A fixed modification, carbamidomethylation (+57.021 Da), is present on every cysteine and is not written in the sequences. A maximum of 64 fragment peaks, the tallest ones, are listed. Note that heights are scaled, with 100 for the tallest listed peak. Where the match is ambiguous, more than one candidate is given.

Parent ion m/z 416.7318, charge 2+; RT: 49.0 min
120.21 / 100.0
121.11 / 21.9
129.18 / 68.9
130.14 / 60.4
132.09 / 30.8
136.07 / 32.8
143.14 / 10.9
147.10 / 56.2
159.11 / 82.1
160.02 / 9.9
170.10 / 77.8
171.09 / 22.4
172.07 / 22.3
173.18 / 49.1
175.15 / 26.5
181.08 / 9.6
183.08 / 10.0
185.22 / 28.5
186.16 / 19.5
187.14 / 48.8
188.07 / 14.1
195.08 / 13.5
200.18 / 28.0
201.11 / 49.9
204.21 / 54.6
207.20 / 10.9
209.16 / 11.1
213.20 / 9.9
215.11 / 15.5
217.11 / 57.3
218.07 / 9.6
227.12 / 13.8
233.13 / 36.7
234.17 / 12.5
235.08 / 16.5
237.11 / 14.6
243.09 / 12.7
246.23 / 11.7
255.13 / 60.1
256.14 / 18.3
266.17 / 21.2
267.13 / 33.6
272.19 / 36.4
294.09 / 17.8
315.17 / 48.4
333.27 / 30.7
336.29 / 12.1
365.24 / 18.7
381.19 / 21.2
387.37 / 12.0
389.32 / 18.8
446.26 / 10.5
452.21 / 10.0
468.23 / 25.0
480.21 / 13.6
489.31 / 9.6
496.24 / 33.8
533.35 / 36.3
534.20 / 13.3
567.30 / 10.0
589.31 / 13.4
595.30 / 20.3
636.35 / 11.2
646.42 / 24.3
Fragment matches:
147.10,y1
204.21,y2
333.27,y3
446.26,y4
533.35,y5
267.13,y5^2+
646.42,y6
387.37,b3
129.18,y1-H2O
272.19,a2
534.20,y5 iso1
Proposed sequence: WLSLEGK, probability 99%
PTMs: none; Calculated mass: 831.4491 Da; Intensity explained: 21%; Measured neutral mass: 831.449 Da; Residues whose order the peaks leave open: none

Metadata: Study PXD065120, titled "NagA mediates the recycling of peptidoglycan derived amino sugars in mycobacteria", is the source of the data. Biological source: Mycolicibacterium smegmatis. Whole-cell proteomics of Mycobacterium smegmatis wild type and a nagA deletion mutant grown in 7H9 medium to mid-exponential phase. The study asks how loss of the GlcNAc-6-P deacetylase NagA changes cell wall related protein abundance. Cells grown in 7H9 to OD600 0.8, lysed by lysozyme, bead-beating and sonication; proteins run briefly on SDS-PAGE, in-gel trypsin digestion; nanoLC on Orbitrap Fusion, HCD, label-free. Proteins were cut into peptides with trypsin. Run on Orbitrap Fusion. Low-resolution MS/MS; allow 0.5 m/z on fragment masses.